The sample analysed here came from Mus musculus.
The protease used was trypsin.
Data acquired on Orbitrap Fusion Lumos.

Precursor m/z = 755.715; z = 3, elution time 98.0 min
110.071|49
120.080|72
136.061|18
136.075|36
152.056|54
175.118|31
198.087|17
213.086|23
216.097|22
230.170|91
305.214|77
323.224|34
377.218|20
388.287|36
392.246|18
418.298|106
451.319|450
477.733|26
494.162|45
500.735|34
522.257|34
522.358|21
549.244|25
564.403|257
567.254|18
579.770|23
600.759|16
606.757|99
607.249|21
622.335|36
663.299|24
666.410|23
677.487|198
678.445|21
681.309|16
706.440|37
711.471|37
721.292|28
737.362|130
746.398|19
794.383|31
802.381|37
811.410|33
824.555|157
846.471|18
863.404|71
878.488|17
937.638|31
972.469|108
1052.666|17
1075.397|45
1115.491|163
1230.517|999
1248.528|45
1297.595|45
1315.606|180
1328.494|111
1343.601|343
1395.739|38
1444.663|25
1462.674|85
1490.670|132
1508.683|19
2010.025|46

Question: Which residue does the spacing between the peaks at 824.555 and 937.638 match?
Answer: Delta = 113.083; match: leucine or isoleucine (L/I) (residue mass 113.084).

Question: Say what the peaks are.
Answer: y1 +K(tmtpro) 451.319, y2 +I 564.403, y3 +L 677.487, y4 +F 824.555, y5 +L 937.638, y6 +D 1052.666, b1 +(tmtpro)-S 392.246, b3 +TE 622.335, b4 +D 737.362, b5 +G 794.383, b9 1328.494, b10^2+ +L 721.292, b6-98 863.404, b7-98^2+ 500.735, b8-98 1115.491, b9-98 1230.517, b10-98 1343.601, b11-98 1490.670, b12-98^2+ 802.381, immonium H 110.071, immonium F 120.080, intact tag 305.214

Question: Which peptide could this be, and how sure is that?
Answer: (tmtpro)-STEDGS(ph)HDDLFLIK(tmtpro) (99%)